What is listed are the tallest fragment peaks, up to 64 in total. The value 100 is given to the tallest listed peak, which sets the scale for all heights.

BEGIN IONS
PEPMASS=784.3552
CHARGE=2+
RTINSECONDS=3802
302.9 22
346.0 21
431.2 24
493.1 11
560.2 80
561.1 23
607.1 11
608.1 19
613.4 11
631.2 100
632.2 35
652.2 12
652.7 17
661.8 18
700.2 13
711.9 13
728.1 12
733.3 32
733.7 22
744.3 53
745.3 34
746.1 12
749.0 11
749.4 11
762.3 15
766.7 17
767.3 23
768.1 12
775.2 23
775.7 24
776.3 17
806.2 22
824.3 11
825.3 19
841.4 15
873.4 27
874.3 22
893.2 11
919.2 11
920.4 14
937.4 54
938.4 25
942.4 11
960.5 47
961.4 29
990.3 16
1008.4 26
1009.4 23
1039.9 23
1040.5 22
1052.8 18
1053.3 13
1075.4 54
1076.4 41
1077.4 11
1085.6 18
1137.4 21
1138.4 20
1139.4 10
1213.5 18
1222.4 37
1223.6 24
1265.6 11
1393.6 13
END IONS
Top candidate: MDVFDSEIAEQGAR
Assignment confidence: very high, 99%
Modifications: none; Monoisotopic mass: 1566.6984 Da; Mass error: -1.6 ppm; Matched intensity: 59%; Bond coverage: 10 of 13; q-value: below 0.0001; Precursor neutral mass: 1566.696 Da
Assigned peaks:
ion	m/z
y6	631.2
y5	560.2
b8	937.4
y10	1075.4
y7	744.3
y9	960.5
y10 iso1	1076.4
y11	1222.4
y6 iso1	632.2
y9 iso1	961.4
y8	873.4
b9	1008.4
b8 iso1	938.4
y4	431.2
y11 iso1	1223.6
y5 iso1	561.1
precursor-H2O++	775.2
b7-H2O	806.2
b3	346.0
b10	1137.4
b5	608.1
b9-H2O	990.3
b13	1393.6
y9-H2O	942.4
b7	824.3
b4	493.1
b8-H2O	919.2
b11	1265.6

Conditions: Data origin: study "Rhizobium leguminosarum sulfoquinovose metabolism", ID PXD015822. Material from Rhizobium cf. leguminosarum was analysed. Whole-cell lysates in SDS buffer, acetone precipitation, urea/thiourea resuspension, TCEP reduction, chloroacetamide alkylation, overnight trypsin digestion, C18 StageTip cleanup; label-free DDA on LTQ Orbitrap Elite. Sample details: material: whole cell lysate; treatment: sulfoquinovose. The digestion used trypsin. For these measurements the instrument was LTQ Orbitrap Elite and fragmentation was done by CID. MS2 resolution: low (0.5 m/z tolerance).